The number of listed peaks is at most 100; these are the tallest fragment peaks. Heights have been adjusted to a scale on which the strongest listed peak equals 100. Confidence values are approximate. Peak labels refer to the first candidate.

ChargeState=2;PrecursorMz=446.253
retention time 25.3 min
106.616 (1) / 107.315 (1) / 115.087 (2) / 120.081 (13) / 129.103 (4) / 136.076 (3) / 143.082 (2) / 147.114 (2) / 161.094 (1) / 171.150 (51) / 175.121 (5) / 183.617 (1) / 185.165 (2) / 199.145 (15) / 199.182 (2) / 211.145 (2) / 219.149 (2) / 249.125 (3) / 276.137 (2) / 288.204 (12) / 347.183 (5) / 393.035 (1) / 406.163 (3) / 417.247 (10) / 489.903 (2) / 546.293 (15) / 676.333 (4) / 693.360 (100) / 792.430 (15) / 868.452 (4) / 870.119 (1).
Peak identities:
175.121	y1
288.204	y2
417.247	y3
546.293	y4
693.360	y5
347.183	y5²⁺
792.430	y6
199.145	b2
676.333	y5-NH3
171.150	a2
406.163	internal FEE
120.081	imm(F)
Best candidate: VVFEELR
Conf.: 0.99
PTMs: none | Molecular formula: C41H66N10O12 | Calculated monoisotopic mass: 890.4862 Da | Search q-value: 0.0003 | Protein: Uncharacterized protein (C3Y92_19740, A0A4P6I5J0)

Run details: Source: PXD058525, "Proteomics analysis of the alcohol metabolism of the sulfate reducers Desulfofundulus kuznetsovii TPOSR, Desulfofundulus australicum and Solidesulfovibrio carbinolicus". Experimental condition: material: cells; genotype: wild type; treatment: electron donor: methanol; dose: 20 mM; medium: sulfate basal medium with cobalt and vitamin B12; time: mid-exponential phase. Digestion: trypsin. Spectra from Orbitrap Exploris 480, fragmentation method HCD.